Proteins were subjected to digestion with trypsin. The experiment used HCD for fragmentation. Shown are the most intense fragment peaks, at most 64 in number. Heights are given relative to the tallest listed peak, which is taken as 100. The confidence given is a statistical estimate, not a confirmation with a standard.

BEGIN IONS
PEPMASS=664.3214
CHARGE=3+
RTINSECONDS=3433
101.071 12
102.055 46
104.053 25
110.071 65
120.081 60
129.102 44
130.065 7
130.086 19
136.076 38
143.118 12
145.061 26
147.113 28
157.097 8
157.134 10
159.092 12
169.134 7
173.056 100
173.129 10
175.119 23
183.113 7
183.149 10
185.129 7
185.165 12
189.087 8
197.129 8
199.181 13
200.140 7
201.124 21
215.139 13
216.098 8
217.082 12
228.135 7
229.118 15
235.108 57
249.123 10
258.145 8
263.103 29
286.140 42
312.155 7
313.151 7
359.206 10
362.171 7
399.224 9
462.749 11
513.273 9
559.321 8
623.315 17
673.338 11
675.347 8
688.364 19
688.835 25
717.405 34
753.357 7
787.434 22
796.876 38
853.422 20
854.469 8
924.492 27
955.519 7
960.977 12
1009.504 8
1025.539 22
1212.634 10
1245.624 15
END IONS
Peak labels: 147.113 = y1 +K, 559.321 = y6, 688.364 = y7 +E, 787.434 = y8 +V, 924.492 = y9 +H, 462.749 = y9 2+, 1025.539 = y10 +T, 513.273 = y10 2+, 1245.624 = y12 +GY, 623.315 = y12 2+, 688.835 = y13 2+ +M, 753.357 = y14 2+ +E, 796.876 = y15 2+ +S, 853.422 = y16 2+ +L, 173.056 = b1 +[+43.0058]-E, 286.140 = b2 +I, 399.224 = b3 +L, 129.102 = y1-H2O, 130.086 = y1-NH3, 145.061 = a1, 258.145 = a2, 173.129 = int(LS-CO), 183.113 = int(LS-H2O), 189.087 = int(SE-CO), 201.124 = int(LS), 217.082 = int(SE), 228.135 = int(GGL), 229.118 = int(VE), 102.055 = immonium E, 104.053 = immonium M, 110.071 = immonium H, 136.076 = immonium Y
Ranked matches:
1) [+43.0058]-EILSEMGYTHVENAGGLK, probability 45%
2) [+43.0058]-ELLSEMGYTHVENAGGLK, probability 45%
Mass alone cannot separate the I and L versions.